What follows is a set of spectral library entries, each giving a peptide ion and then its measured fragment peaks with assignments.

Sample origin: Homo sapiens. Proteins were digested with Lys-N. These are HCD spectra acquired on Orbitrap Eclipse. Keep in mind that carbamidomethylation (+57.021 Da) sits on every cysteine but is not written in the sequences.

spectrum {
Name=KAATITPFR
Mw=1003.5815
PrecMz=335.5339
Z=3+
# m/z	相対強度 [%]	帰属
419.239	100	y3+
179.963	44
197.974	39
485.308	36	b5+
175.119	31	y1+
257.978	31
354.212	20	b4-H2O+
467.297	20	b5-H2O+
210.124	17	y3++
372.225	17	b4+
520.289	14	y4+
322.188	13	y2+
229.025	13
402.218	11	y3-NH3+
275.947	10
457.310	10	a5+
217.132	7
181.961	7
476.260	6
129.102	6
468.295	6
241.966	6
271.176	6	b3+
355.223	5
209.958	5
197.164	5
141.943	5
178.947	5
204.364	4
439.303	4
172.145	4	a2+
181.199	4
863.666	4
}
Probability: 99%